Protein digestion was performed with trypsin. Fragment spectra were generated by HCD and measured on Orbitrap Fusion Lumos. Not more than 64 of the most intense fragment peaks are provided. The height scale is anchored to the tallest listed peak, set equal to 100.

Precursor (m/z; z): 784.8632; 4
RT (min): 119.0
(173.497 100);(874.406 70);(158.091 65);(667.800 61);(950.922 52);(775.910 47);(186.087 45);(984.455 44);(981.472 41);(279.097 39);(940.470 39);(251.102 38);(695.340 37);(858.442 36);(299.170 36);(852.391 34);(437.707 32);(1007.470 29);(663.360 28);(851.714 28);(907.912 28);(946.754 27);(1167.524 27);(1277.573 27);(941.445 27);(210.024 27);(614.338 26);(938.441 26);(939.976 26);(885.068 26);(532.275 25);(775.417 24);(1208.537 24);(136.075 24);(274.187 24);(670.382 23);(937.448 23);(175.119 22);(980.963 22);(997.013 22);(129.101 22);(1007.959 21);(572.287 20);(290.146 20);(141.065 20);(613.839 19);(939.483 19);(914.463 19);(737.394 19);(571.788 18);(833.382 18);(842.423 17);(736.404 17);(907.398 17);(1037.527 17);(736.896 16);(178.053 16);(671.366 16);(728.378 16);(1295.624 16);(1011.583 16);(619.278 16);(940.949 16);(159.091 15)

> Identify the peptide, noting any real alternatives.
NALWVHC(+57.02)NQLSMQC(+57.02)VKDDELYEEVR
Match probability: 0.99

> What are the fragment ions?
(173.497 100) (unassigned);(874.406 70) (unassigned);(158.091 65) (a2);(667.800 61) (unassigned);(950.922 52) (y15^2+);(775.910 47) (unassigned);(186.087 45) (b2);(984.455 44) (y23^3+);(981.472 41) (unassigned);(279.097 39) (unassigned);(940.470 39) (unassigned);(251.102 38) (unassigned);(695.340 37) (y5);(858.442 36) (unassigned);(299.170 36) (b3);(852.391 34) (unassigned);(437.707 32) (unassigned);(1007.470 29) (y16^2+);(663.360 28) (unassigned);(851.714 28) (y20^3+);(907.912 28) (unassigned);(946.754 27) (y22^3+);(1167.524 27) (y9);(1277.573 27) (unassigned);(941.445 27) (unassigned);(210.024 27) (unassigned);(614.338 26) (unassigned);(938.441 26) (unassigned);(939.976 26) (unassigned);(885.068 26) (unassigned);(532.275 25) (y4);(775.417 24) (unassigned);(1208.537 24) (y19^2+);(136.075 24) (imm Y);(274.187 24) (y2);(670.382 23) (unassigned);(937.448 23) (y7);(175.119 22) (y1);(980.963 22) (unassigned);(997.013 22) (unassigned);(129.101 22) (unassigned);(1007.959 21) (unassigned);(572.287 20) (unassigned);(290.146 20) (unassigned);(141.065 20) (unassigned);(613.839 19) (unassigned);(939.483 19) (unassigned);(914.463 19) (unassigned);(737.394 19) (unassigned);(571.788 18) (unassigned);(833.382 18) (y13-NH3^2+);(842.423 17) (unassigned);(736.404 17) (unassigned);(907.398 17) (y14^2+);(1037.527 17) (unassigned);(736.896 16) (unassigned);(178.053 16) (unassigned);(671.366 16) (unassigned);(728.378 16) (unassigned);(1295.624 16) (y10);(1011.583 16) (unassigned);(619.278 16) (unassigned);(940.949 16) (unassigned);(159.091 15) (imm W)

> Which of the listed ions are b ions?
b2 and b3.